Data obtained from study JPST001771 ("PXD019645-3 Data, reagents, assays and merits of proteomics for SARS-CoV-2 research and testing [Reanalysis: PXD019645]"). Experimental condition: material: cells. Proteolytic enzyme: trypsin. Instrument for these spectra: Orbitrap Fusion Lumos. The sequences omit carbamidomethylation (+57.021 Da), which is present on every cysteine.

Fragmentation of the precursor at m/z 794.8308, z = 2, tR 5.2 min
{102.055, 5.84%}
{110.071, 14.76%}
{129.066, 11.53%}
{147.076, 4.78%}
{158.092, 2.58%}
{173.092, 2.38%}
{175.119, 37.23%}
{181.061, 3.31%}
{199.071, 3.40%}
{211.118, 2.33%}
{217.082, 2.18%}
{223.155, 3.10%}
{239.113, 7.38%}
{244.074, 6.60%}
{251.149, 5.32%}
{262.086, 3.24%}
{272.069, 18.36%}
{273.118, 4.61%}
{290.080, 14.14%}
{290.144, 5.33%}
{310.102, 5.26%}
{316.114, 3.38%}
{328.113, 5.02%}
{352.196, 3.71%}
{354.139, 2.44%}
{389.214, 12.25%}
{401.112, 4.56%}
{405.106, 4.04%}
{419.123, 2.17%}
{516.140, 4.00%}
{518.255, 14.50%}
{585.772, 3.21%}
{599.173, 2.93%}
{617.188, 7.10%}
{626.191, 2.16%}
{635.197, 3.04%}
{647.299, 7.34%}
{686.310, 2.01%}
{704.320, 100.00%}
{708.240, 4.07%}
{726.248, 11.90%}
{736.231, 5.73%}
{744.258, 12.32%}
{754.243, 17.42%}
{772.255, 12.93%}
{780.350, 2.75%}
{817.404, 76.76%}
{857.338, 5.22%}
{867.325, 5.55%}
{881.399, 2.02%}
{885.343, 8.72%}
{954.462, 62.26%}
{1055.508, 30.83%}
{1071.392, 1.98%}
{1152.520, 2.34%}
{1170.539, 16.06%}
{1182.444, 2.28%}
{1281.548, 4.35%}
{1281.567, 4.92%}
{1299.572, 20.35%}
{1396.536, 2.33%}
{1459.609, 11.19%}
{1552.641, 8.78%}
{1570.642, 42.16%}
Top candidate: ECEDTHLGEEVDR
Certainty: secure, 99%
Chemical formula: C62H97N19O28S
Precursor mass error: -0.0 ppm
Explained intensity: 82%
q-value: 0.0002
Residues whose order the peaks leave open: none
Peaks accounted for:
102.055	a1
110.071	Imm-H
158.092	y1-NH3
175.119	y1
199.071	internal DT-H2O
211.118	internal TH-CO
217.082	internal DT
223.155	internal HL-CO
239.113	internal TH
251.149	internal HL
262.086	a2
272.069	b2-H2O
273.118	y2-NH3
290.080	b2
290.144	y2
316.114	internal GEE
352.196	internal THL
354.139	internal DTH
389.214	y3
401.112	b3-H2O
405.106	internal CED
419.123	b3
516.140	b4-H2O
518.255	y4
585.772	y10(2+)
617.188	b5-H2O
635.197	b5
647.299	y5
686.310	y6-H2O
704.320	y6
744.258	a6
754.243	b6-H2O
772.255	b6
817.404	y7
867.325	b7-H2O
885.343	b7
954.462	y8
1055.508	y9
1152.520	y10-H2O
1170.539	y10
1182.444	b10-H2O
1281.567	y11-H2O
1299.572	y11
1396.536	b12-H2O
1459.609	y12